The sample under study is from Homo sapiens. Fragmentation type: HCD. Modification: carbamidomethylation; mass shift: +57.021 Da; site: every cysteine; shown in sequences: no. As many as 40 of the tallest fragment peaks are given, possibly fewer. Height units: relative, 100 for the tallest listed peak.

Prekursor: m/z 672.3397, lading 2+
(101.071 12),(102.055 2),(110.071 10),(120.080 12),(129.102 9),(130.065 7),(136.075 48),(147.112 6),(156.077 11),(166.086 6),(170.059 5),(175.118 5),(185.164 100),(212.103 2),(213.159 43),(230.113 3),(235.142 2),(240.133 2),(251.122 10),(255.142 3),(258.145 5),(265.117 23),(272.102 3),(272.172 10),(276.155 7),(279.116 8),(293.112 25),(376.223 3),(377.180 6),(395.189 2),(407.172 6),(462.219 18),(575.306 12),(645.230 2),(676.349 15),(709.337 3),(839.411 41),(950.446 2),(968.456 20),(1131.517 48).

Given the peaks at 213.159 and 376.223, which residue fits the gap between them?
Difference 163.064, in line with tyrosine (Y) (residue mass 163.063).

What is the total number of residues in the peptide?
The peptide has 11 residues.

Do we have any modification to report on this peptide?
No.

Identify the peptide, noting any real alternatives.
LVYEYTLGEEK - firm

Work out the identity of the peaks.
185.164 = a2+ | 1131.517 = y9+ | 136.075 = imm Y | 213.159 = b2+ | 839.411 = y7+ | 293.112 = int. YE | 265.117 = int. YT | 968.456 = y8+ | 462.219 = y4+ | 676.349 = y6+ | 575.306 = y5+ | 129.102 = y1-H2O+ | 276.155 = y2+ | 147.112 = y1+ | 258.145 = y2-H2O+ | 376.223 = b3+ | 950.446 = y8-H2O+ | 102.055 = imm E